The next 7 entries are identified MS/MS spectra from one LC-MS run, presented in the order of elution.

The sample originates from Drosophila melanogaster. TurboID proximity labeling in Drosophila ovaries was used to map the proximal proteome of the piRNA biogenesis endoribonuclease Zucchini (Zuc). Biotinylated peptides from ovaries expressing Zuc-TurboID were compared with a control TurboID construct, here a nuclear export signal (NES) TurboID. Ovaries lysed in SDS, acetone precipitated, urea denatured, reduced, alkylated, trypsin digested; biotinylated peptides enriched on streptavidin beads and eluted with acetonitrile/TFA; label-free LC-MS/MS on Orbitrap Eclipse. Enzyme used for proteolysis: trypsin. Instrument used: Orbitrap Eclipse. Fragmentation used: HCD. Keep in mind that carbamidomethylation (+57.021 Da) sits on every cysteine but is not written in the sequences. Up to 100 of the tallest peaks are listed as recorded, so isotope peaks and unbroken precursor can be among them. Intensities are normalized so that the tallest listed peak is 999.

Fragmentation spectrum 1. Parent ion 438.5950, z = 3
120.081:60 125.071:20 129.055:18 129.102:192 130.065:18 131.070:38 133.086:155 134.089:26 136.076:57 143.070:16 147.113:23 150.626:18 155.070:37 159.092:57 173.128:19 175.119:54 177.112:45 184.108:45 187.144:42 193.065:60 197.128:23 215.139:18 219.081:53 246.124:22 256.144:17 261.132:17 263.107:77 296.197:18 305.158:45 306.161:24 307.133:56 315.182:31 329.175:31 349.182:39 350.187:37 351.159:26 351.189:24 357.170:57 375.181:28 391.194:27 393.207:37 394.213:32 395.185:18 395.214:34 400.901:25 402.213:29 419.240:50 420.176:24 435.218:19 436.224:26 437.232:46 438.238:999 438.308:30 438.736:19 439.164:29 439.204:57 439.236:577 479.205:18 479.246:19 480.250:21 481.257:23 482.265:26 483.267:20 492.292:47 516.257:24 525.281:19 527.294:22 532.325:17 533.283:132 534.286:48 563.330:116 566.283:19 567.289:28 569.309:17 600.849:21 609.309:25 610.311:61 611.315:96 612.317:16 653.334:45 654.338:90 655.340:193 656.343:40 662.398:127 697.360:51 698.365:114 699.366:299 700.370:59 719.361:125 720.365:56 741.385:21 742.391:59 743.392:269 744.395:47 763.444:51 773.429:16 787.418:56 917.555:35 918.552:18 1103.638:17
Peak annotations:
147.11: y1 +K
187.14: y3^2 +LL
917.56: y7
1103.64: y8 +W
600.85: y9^2 +P
400.90: y9^3
129.10: y1-H2O
136.08: imm(Y)
159.09: imm(W)
918.55: y7 iso1
What it could be:
* IPWYQRPLLK, probability 0.90
Calculated mass: 1312.7656 Da; Mass error: -1.8 ppm; Explained intensity: 8%; Measured neutral mass: 1312.763 Da; Order taken from the database: Y4-P7

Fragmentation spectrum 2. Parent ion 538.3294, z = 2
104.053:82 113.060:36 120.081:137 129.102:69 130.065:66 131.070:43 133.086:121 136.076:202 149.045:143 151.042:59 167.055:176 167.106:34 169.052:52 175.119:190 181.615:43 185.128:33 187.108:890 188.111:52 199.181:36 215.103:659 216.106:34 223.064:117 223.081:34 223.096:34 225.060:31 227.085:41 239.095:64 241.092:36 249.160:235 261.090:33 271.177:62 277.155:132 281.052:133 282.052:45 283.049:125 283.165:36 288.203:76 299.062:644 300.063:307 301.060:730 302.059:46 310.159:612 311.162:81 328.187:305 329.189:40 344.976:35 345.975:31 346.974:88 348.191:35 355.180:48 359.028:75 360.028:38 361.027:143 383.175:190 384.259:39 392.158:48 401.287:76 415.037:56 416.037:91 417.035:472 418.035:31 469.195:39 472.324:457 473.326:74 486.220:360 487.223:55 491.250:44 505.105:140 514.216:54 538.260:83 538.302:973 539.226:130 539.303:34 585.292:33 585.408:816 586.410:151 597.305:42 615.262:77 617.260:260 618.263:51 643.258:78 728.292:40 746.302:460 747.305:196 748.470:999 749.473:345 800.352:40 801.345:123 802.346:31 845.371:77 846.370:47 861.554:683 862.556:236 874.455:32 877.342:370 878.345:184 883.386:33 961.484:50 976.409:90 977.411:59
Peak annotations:
175.12: y1 +R
288.20: y2 +I
401.29: y3 +L
472.32: y4 +A
585.41: y5 +I
748.47: y6 +Y
861.55: y7 +L
215.10: b2 +DV
328.19: b3 +L
491.25: b4 +Y
271.18: y2-NH3
384.26: y3-NH3
187.11: a2
348.19: int YIA
136.08: imm(Y)
188.11: a2 iso1
216.11: b2 iso1
329.19: b3 iso1
473.33: y4 iso1
586.41: y5 iso1
749.47: y6 iso1
862.56: y7 iso1
What it could be:
* DVLYIALIR, probability 0.99
Calculated mass: 1074.6437 Da; Mass error: +0.5 ppm; Explained intensity: 39%; Measured neutral mass: 1074.644 Da; Order taken from the database: D1-V2

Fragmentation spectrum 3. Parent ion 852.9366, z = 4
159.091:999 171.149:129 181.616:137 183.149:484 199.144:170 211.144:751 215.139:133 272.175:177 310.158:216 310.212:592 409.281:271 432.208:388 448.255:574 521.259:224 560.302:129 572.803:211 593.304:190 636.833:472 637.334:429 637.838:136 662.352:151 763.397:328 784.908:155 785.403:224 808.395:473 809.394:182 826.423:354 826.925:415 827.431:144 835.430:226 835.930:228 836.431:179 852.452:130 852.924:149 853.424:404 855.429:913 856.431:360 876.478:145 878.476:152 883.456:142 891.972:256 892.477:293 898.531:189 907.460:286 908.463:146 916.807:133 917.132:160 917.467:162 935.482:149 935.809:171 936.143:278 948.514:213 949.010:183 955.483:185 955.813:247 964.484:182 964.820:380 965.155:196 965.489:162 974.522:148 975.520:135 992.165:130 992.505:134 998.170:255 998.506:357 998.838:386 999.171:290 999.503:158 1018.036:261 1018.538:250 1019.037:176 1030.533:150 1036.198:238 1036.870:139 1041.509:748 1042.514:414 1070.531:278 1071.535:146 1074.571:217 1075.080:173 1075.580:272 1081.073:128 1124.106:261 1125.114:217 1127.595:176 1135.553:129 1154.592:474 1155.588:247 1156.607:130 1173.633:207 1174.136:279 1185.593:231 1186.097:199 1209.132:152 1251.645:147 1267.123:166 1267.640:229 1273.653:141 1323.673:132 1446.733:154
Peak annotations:
448.26: y4
662.35: y6 +VD
763.40: y7 +T
876.48: y8 +L
1185.59: b22^2
1267.12: b23^2 +Y
1323.67: b24^2 +L
1186.10: b22^2 iso1
What it could be:
* [-17.0265]-QEVQKLARVVGSQFHGVESYSGYLTVDPGFK, probability 0.90
Calculated mass: 3407.7150 Da; Mass error: +0.7 ppm; Explained intensity: 8%; Measured neutral mass: 3407.717 Da; Order taken from the database: Q1-G22, V26-D27, P28-K31

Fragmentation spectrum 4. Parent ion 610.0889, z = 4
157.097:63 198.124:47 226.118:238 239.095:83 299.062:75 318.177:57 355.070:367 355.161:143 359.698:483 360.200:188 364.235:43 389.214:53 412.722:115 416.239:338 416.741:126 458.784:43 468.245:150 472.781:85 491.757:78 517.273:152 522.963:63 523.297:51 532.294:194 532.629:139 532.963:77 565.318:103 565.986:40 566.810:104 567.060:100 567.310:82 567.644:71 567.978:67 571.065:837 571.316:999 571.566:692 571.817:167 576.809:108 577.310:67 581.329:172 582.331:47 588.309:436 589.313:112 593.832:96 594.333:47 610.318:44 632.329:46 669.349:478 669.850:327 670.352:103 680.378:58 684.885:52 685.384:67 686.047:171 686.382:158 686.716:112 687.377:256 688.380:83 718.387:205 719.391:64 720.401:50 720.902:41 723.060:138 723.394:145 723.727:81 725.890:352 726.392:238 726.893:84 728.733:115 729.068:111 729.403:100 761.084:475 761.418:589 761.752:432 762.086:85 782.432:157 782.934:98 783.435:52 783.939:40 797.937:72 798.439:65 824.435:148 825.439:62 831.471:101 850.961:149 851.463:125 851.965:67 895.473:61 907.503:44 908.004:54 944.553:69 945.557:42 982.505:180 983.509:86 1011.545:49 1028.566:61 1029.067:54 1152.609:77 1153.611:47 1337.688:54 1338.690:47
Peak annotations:
318.18: y3 +GNK
389.21: y4 +A
517.27: y6 +GA
588.31: y7 +A
687.38: y8 +V
824.44: y9 +H
412.72: y9^2
895.47: y10 +A
982.51: y11 +S
491.76: y11^2
1152.61: y13 +GI
576.81: y13^2
1337.69: y15 +GQ
669.35: y15^2
725.89: y16^2 +I
782.43: y17^2 +L
850.96: y18^2 +H
907.50: y19^2 +I
1028.57: y21^2 +EI
686.05: y21^3
728.73: y22^3 +Q
761.08: y23^3 +P
571.07: y23^4
157.10: b2 +GV
632.33: y14-NH3^2
355.16: int PQE
364.24: int IIH
468.25: int PQEI
581.33: int PQEII
718.39: int PQEIIH
571.32: y23^4 iso1
571.57: y23^4 iso2
571.82: y23^4 iso3
577.31: y13^2 iso1
582.33: int PQEII iso1
589.31: y7 iso1
669.85: y15^2 iso1
670.35: y15^2 iso2
686.38: y21^3 iso1
686.72: y21^3 iso2
688.38: y8 iso1
719.39: int PQEIIH iso1
726.39: y16^2 iso1
726.89: y16^2 iso2
729.07: y22^3 iso1
729.40: y22^3 iso2
761.42: y23^3 iso1
761.75: y23^3 iso2
762.09: y23^3 iso3
782.93: y17^2 iso1
783.44: y17^2 iso2
783.94: y17^2 iso3
825.44: y9 iso1
851.46: y18^2 iso1
851.97: y18^2 iso2
908.00: y19^2 iso1
983.51: y11 iso1
1029.07: y21^2 iso1
1153.61: y13 iso1
1338.69: y15 iso1
What it could be:
* GVPQEIIHLIGQGISAHVAGAAGNK, probability 0.99
Calculated mass: 2436.3237 Da; Mass error: +1.1 ppm; Explained intensity: 71%; Measured neutral mass: 2436.326 Da; Order taken from the database: G1-V2, E5-I6, G11-Q12, G13-I14, G20-A21, G23-K25

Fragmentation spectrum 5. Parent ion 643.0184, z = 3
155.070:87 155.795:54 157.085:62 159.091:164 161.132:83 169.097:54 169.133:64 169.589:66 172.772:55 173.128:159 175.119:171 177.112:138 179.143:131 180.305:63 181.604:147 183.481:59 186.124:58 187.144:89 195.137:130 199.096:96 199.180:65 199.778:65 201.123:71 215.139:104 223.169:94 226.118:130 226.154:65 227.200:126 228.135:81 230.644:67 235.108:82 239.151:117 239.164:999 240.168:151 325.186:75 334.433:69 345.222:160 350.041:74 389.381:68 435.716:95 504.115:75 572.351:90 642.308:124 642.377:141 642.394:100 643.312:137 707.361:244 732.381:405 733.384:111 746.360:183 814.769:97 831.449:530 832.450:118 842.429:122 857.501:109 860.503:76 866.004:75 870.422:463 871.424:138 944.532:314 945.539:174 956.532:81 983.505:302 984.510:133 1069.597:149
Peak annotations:
175.12: y1 +R
345.22: y3 +GL
572.35: y5 +QV
732.38: y6 +C
831.45: y7 +V
944.53: y8 +I
707.36: b7
870.42: b8 +Y
435.72: b8^2
983.51: b9 +L
842.43: a8
733.38: y6 iso1
832.45: y7 iso1
871.42: b8 iso1
945.54: y8 iso1
984.51: b9 iso1
What it could be:
* RFGAGAFYLIVCQVGLR, probability 0.99
Calculated mass: 1926.0298 Da; Mass error: +1.8 ppm; Explained intensity: 39%; Measured neutral mass: 1926.033 Da; Order taken from the database: R1-F7, Q13-V14, G15-L16

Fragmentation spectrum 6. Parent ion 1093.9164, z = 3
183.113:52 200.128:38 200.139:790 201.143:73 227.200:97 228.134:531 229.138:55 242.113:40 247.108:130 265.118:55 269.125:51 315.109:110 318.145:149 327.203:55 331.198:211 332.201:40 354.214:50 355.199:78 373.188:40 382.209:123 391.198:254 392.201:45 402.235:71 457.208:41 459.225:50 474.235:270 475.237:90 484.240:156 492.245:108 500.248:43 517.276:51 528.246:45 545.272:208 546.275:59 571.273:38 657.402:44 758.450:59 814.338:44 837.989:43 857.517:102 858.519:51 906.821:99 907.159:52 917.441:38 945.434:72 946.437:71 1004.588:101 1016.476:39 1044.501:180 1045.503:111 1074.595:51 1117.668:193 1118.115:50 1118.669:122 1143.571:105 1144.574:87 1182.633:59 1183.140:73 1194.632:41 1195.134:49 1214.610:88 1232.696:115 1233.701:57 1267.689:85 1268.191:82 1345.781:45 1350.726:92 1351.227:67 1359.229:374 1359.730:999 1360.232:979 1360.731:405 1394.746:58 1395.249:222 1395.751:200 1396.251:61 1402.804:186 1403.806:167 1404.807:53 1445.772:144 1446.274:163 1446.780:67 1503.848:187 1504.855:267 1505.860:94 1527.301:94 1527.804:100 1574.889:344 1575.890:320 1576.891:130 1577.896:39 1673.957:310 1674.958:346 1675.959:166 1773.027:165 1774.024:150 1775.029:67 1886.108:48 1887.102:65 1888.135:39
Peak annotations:
331.20: y3 +PSK
402.24: y4 +A
657.40: y6 +RV
758.45: y7 +T
857.52: y8 +V
1004.59: y9 +F
1117.67: y10 +L
1232.70: y11 +D
1345.78: y12 +L
1402.80: y13 +G
1503.85: y14 +T
1574.89: y15 +A
1673.96: y16 +V
1773.03: y17 +V
1886.11: y18 +L
1359.23: y26^2
1394.75: y27^2 +A
228.13: b2 +NI
391.20: b3 +Y
492.25: b4 +T
1350.73: y26-NH3^2
373.19: b3-H2O
474.24: b4-H2O
545.27: b5-H2O
200.14: a2
242.11: int PSG
247.11: int YT-H2O
265.12: int YT
355.20: int PSGL
484.24: int PSGLE
571.27: int PSGLES
201.14: a2 iso1
229.14: b2 iso1
332.20: y3 iso1
392.20: b3 iso1
475.24: b4-H2O iso1
546.28: b5-H2O iso1
858.52: y8 iso1
1118.67: y10 iso1
1233.70: y11 iso1
1351.23: y26-NH3^2 iso1
1359.73: y26^2 iso1
1360.23: y26^2 iso2
1360.73: y26^2 iso3
1403.81: y13 iso1
1404.81: y13 iso2
1504.86: y14 iso1
1505.86: y14 iso2
1575.89: y15 iso1
1576.89: y15 iso2
1577.90: y15 iso3
1674.96: y16 iso1
1675.96: y16 iso2
1774.02: y17 iso1
1775.03: y17 iso2
1887.10: y18 iso1
What it could be:
* NIYTAPSGLESTCLVVATGLDLFVTRVAPSK, probability 0.99
Calculated mass: 3278.7221 Da; Mass error: +1.6 ppm; Explained intensity: 74%; Measured neutral mass: 3278.727 Da; Order taken from the database: N1-I2, P6-C13, R26-V27, P29-K31

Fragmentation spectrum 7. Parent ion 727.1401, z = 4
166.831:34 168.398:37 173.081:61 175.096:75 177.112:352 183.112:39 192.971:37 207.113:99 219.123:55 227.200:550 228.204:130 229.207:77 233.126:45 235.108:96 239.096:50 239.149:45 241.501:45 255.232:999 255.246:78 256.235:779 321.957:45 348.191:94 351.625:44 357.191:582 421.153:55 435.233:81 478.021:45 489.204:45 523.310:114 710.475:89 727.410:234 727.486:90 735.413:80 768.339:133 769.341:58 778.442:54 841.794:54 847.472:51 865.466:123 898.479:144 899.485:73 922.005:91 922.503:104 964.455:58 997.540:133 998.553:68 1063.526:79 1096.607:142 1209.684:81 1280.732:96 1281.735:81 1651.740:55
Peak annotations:
435.23: y3 +PYR
735.41: y6 +TAK
898.48: y7 +Y
997.54: y8 +V
1096.61: y9 +V
1209.68: y10 +L
1280.73: y11 +A
778.44: y13^2 +FQ
865.47: y15^2 +SS
922.01: y16^2 +L
235.11: b2 +SF
348.19: b3 +I
768.34: b6 +CPY
964.46: b8 +PV
1063.53: b9 +V
207.11: a2
421.15: int CPY
769.34: b6 iso1
899.49: y7 iso1
922.50: y16^2 iso1
1281.74: y11 iso1
What it could be:
* SFICPYPVVLSSFQALVVYTAKPYR, probability 0.99
Calculated mass: 2904.5248 Da; Mass error: +2.2 ppm; Explained intensity: 28%; Measured neutral mass: 2904.531 Da; Order taken from the database: S1-F2, C4-Y6, P7-V8, F13-Q14, T20-K22, P23-R25